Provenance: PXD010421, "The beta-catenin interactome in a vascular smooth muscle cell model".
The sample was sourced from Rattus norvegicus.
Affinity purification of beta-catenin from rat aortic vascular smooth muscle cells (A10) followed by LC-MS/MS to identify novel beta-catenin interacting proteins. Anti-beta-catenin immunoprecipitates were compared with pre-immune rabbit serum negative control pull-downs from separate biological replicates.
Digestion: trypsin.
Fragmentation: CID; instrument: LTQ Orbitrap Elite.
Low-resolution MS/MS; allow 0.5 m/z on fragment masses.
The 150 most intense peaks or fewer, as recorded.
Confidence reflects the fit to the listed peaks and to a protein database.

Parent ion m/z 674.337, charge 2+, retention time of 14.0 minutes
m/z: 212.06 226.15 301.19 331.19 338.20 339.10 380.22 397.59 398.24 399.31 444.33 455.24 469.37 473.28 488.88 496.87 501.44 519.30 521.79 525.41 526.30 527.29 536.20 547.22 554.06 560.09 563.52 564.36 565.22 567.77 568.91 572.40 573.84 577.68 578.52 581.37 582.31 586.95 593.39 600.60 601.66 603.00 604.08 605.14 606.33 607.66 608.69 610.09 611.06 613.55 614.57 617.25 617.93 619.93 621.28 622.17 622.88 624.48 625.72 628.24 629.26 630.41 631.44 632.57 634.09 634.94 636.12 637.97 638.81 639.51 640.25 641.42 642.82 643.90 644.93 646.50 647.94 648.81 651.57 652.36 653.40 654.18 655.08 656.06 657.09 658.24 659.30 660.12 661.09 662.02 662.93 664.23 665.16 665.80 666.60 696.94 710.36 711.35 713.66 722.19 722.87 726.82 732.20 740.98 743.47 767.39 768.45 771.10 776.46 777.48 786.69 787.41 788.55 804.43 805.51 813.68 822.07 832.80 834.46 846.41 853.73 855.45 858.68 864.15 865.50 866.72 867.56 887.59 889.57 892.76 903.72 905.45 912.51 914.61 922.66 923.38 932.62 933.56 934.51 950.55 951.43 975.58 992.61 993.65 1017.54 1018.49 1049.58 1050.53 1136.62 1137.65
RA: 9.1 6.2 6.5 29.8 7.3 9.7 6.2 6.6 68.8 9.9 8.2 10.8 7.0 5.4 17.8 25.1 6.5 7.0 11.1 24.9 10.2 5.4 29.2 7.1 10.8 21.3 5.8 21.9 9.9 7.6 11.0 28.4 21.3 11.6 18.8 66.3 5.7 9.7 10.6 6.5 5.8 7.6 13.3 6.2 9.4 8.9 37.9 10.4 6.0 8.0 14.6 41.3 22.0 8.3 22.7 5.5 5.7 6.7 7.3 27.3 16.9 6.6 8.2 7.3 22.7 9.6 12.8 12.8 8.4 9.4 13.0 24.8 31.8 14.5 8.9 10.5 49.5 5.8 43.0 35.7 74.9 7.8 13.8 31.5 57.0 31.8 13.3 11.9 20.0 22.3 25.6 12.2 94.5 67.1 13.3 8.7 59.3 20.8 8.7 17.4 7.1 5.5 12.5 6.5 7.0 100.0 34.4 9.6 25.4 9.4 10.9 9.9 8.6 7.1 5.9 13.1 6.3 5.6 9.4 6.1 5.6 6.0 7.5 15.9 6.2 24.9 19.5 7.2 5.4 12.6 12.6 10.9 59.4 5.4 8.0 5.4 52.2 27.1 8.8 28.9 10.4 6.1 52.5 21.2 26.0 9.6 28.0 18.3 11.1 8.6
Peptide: [+57.0215]-GPSGPQGPSGAPGPK
Match probability: 70%
Precursor neutral mass: 1346.659 Da
Fragment ions: {"767.39": "y9", "665.16": "precursor-18^2", "398.24": "y4", "581.37": "b6", "710.36": "y8", "992.61": "y11", "617.25": "y14^2", "768.45": "y9 isotope", "950.55": "b11", "1049.58": "y12", "621.28": "b7-17", "564.36": "b6-17", "993.65": "y11 isotope", "711.35": "y8 isotope", "1050.53": "y12 isotope", "1136.62": "y13", "951.43": "b11 isotope", "399.31": "y4 isotope", "565.22": "b6-17 isotope", "212.06": "b2", "1137.65": "y13 isotope", "613.55": "y7", "338.20": "b4-18", "804.43": "b9-18", "469.37": "y5", "301.19": "y3", "380.22": "y4-18", "226.15": "y2-18", "975.58": "y11-17", "582.31": "b6 isotope", "622.17": "b7-17 isotope"}